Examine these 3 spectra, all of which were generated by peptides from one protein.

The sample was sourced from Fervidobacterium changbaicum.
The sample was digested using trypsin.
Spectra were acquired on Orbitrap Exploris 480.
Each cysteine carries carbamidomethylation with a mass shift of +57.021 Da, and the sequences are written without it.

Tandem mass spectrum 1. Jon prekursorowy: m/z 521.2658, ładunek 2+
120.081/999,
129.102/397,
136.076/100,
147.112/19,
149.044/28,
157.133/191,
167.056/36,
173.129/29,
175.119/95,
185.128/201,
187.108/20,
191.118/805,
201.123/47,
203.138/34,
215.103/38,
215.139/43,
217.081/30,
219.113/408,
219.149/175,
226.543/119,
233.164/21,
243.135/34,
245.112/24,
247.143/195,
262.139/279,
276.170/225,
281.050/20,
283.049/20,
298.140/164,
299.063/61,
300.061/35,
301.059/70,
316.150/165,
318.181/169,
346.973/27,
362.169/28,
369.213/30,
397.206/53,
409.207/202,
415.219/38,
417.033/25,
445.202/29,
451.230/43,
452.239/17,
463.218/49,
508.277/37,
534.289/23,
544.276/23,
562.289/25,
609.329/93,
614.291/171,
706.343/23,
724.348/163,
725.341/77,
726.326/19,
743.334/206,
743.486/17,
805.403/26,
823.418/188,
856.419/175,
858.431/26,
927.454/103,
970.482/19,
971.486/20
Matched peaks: 120.081 imm(F), 173.129 int. TV-CO, 187.108 int. VD-CO, 191.118 a2, 201.123 int. TV, 215.103 int. VD, 217.081 int. DT, 219.113 b2, 219.149 int. FV-CO, 245.112 y2-NH3, 247.143 int. FV, 262.139 y2, 276.170 int. FK, 298.140 int. VDT-H2O, 316.150 int. VDT, 318.181 b3, 362.169 int. FVD, 409.207 y3, 415.219 int. VDTV, 463.218 int. FVDT, 508.277 y4, 609.329 y5, 706.343 y6-H2O, 724.348 y6, 805.403 y7-H2O, 823.418 y7, 970.482 y8, 971.486 y8 M+1
Peptide matches:
1. AFVDTVFKD [very high, 99%]

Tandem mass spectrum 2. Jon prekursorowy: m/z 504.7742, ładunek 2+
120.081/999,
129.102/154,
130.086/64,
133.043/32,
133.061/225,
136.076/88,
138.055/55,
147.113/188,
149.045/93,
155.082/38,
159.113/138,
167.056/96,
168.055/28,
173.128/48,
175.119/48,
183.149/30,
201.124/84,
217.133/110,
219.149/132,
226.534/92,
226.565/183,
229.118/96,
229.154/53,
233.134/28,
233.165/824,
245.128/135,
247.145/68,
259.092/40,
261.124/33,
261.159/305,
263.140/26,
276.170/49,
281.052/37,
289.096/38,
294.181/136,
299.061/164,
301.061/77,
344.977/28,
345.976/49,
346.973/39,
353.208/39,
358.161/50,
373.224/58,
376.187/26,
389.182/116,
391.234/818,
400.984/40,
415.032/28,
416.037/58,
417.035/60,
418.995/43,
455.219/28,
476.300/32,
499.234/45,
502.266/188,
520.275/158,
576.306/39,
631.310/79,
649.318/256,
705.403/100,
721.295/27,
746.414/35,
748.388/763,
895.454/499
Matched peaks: 120.081 imm(F), 129.102 y1-H2O, 130.086 y1-NH3, 147.113 y1, 201.124 int. VE-CO, 217.133 int. PF-CO, 219.149 int. FV-CO, 229.118 int. VE, 233.165 a2, 245.128 int. PF, 247.145 int. FV, 259.092 int. EE, 261.159 b2, 276.170 y2-H2O, 294.181 y2, 358.161 int. VEE, 373.224 y3-H2O, 376.187 int. FVE, 391.234 y3, 502.266 y4-H2O, 520.275 y4, 631.310 y5-H2O, 649.318 y5, 748.388 y6, 895.454 y7
Peptide matches:
1. IFVEEPFK [very high, 99%]

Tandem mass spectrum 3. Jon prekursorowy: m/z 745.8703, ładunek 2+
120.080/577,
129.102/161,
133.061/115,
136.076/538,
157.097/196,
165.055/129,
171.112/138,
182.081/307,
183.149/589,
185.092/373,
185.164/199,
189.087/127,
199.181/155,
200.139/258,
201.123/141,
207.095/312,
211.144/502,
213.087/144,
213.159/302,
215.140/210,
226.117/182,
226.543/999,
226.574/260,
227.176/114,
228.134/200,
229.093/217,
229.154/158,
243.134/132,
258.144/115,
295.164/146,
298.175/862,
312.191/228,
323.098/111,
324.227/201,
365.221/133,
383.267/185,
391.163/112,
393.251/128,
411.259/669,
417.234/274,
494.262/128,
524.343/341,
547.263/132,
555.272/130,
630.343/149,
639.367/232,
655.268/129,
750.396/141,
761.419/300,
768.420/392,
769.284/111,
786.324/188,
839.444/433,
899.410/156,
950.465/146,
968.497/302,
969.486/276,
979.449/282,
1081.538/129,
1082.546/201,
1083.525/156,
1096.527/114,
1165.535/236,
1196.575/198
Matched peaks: 136.076 imm(Y), 157.097 a2, 182.081 y1, 185.092 b2, 295.164 y2, 298.175 b3, 324.227 int. PII, 383.267 a4, 393.251 b4-H2O, 411.259 b4, 524.343 b5, 639.367 b6, 750.396 b7-H2O, 768.420 b7, 839.444 b8, 968.497 b9, 1082.546 b10, 1196.575 b11
Peptide matches:
1. SPIIIDEAENNLY [very high, 99%]

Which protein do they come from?
Uncharacterized protein (CBS1_04960, A0ABX5QRW9).

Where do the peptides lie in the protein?
SPIIIDEAENNLY (209-221), IFVEEPFK (257-264), AFVDTVFKD (413-421).

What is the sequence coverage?
6% coverage, from 30 of 521 residues.